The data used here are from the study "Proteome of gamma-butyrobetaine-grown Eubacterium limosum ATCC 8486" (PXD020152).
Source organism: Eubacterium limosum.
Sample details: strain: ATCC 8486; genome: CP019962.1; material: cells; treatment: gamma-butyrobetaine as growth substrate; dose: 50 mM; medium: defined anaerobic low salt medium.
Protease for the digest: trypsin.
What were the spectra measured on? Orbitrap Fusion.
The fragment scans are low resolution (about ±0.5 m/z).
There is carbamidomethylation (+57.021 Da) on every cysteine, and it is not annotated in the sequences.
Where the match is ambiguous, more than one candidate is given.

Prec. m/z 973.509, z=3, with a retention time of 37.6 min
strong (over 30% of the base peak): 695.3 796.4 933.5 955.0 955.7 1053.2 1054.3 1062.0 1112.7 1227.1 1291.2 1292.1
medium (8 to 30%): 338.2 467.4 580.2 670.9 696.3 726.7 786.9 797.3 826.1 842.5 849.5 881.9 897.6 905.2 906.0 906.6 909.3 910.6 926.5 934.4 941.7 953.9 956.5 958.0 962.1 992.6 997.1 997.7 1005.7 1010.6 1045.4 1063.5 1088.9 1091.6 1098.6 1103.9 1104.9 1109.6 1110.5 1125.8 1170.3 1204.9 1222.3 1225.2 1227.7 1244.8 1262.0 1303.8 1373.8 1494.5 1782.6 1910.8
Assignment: DLVLDKDAQNVEIGGEIVTLTDIEYR [90%]
Molecular formula: C127H208N32O46
Monoisotopic mass: 2917.4920 Da
Protein: Stage 0 sporulation protein A homolog (B2M23_15250, A0AAC9QWB6)
Neutral mass: 2917.505 Da
Fragment ions: {"1112.7": "b21 2+ or b10", "1291.2": "b24 2+", "1053.2": "b20-H2O 2+", "1062.0": "b20 2+", "796.4": "y6", "695.3": "y5", "1227.1": "b23 2+", "955.0": "b18 2+", "1010.6": "y8", "797.3": "y6 iso1", "1170.3": "b22 2+", "1005.7": "b19 2+", "1109.6": "y9", "696.3": "y5 iso1", "670.9": "b12 2+", "338.2": "y2", "842.5": "a8", "1091.6": "y9-H2O", "467.4": "y3", "992.6": "y8-H2O"}